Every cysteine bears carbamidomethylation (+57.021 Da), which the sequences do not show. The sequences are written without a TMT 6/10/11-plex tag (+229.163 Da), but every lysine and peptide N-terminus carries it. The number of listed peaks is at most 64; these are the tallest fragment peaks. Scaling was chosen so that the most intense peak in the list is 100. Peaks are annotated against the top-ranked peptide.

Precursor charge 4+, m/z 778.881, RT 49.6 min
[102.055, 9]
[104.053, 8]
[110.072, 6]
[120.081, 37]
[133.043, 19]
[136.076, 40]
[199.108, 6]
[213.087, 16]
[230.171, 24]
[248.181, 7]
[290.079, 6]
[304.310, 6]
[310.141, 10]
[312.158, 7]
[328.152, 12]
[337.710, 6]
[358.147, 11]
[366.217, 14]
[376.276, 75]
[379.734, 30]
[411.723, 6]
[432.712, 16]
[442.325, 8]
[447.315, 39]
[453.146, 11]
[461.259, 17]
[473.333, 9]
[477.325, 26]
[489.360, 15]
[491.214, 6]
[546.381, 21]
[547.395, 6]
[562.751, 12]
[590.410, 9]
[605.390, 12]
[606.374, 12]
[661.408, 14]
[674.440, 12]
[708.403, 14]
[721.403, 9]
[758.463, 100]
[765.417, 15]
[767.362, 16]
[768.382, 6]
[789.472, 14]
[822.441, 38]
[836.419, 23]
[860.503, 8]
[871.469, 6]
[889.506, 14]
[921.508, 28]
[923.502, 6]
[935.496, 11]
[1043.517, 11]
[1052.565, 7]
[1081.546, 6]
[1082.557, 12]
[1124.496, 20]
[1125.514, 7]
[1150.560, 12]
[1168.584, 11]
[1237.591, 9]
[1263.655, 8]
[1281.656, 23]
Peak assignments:
m/z 758.463: y5
m/z 376.276: y1
m/z 136.076: immonium Y
m/z 447.315: y2
m/z 822.441: b5
m/z 379.734: y5++
m/z 921.508: b6
m/z 230.171: tag ion
m/z 1281.656: b9
m/z 546.381: y3
m/z 133.043: immonium C(cam)
m/z 213.087: internal PD
m/z 765.417: b4
m/z 661.408: y4
m/z 889.506: y6
m/z 1150.560: b8-H2O
m/z 328.152: internal PTE
m/z 605.390: b3
m/z 1168.584: b8
m/z 453.146: internal EYC
m/z 310.141: internal PTE-H2O
m/z 102.055: immonium E
m/z 104.053: immonium M
m/z 442.325: b2
m/z 1263.655: b9-H2O
m/z 1052.565: y7
m/z 312.158: internal PDV
m/z 1081.546: b7
m/z 491.214: internal PTEY
m/z 290.079: internal CE
m/z 199.108: internal PT
Call: VLYCGVCSLPTEYCEYMPDVAK - confident, 99%
Formula: C132[13C]8H216N28[15N]2O41S4; Matched intensity: 62%; Cleavages seen: 15 of 21; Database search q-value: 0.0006; Protein match: Density-regulated protein (Denr, B0BNB2); Protein positions: 27-48; Organism: Rattus norvegicus; Neutral mass: 3111.495 Da; Order taken from the database: V1-L2, P10-E15

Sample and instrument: Sample from Rattus norvegicus. Recorded for this sample: material: adenohypophysis; multiplexed conditions: negative control and GnRH (gonadorelin) treated. The sample was digested using trypsin. Run on Q Exactive HF, fragmented with HCD.